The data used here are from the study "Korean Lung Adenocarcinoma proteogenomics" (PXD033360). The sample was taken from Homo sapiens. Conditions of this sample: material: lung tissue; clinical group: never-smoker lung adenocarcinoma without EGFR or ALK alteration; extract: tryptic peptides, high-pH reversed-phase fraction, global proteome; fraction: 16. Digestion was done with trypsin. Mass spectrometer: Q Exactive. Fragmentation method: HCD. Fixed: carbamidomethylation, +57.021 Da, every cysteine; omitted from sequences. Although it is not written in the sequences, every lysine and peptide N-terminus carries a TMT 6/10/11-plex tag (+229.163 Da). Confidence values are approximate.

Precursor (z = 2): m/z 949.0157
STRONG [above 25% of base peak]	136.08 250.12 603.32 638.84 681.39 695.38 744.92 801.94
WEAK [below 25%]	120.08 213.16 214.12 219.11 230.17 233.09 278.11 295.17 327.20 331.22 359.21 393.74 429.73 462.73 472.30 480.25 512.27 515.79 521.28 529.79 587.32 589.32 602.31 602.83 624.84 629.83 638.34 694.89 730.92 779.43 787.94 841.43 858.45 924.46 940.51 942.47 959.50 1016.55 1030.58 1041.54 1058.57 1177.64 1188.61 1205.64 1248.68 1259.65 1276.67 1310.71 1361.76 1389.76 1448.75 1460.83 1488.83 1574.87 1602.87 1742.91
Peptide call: ELDRDTVFALVNYI
How sure: 99%
Formula: C84[13C]4H138N19[15N]O26
Theoretical neutral mass: 1896.0196 Da
Mass error: -1.4 ppm
Matched intensity: 80%
Cleavages seen: 11 of 13
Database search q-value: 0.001
Taxon: Homo sapiens
Peptide ends: one end was not made by the enzyme
Order not fixed by the main ion series: R4-D5, Y13-I14
Labelled peaks: 638.84 -> b9++; 695.38 -> b10++; 603.32 -> b8++; 801.94 -> b12++; 250.12 -> int. NY-CO; 136.08 -> Y immonium; 744.92 -> b11++; 1276.67 -> b9; 1361.76 -> a10; 1389.76 -> b10; 1460.83 -> a11; 587.32 -> b3; 1248.68 -> a9; 295.17 -> y2; 1041.54 -> b7-NH3; 230.17 -> tag ion; 278.11 -> int. NY; 1205.64 -> b8; 359.21 -> b1; 214.12 -> int. VN; 942.47 -> b6-NH3; 120.08 -> F immonium; 1602.87 -> b12; 529.79 -> b7++; 1177.64 -> a8; 1259.65 -> b9-NH3; 858.45 -> b5; 1188.61 -> b8-NH3; 841.43 -> b5-NH3; 1574.87 -> a12; 1488.83 -> b11; 1058.57 -> b7; 1310.71 -> y11; 940.51 -> precursor-NH3++; 331.22 -> a1; 959.50 -> b6; 1030.58 -> a7; 472.30 -> b2; 629.83 -> b9-H2O++; 327.20 -> int. LVN; 521.28 -> b7-NH3++; 219.11 -> int. FA; 213.16 -> int. LV